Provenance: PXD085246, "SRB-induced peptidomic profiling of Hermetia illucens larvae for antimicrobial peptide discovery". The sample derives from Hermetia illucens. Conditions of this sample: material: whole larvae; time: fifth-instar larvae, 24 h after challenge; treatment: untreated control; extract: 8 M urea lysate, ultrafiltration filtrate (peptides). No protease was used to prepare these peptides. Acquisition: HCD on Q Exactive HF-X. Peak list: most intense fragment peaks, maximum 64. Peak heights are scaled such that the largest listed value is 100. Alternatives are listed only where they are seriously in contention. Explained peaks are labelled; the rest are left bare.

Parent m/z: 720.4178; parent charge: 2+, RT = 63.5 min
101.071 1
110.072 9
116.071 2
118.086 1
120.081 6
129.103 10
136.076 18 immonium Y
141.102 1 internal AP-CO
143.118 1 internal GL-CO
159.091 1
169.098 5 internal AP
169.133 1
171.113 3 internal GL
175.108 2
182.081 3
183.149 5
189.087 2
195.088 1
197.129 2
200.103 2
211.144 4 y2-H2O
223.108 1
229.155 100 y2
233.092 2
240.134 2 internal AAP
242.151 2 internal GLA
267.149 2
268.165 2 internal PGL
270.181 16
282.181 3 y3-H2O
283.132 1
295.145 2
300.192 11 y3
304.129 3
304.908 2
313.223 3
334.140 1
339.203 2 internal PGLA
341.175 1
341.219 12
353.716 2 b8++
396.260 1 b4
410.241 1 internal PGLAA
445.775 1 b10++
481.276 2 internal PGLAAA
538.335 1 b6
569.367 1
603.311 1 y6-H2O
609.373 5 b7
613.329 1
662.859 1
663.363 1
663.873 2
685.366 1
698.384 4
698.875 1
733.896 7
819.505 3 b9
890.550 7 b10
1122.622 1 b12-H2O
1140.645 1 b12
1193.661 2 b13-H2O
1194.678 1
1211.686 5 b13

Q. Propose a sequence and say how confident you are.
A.
#1 KPGLAAAPLAYSAPL - 99%

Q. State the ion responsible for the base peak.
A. Peak at m/z 229.155, assigned y2: the last 2 residues (PL), charge 1+.

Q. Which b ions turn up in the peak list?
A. b4, b6, b7, b8, b9, b10, b12 and b13.

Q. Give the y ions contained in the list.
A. y2 and y3.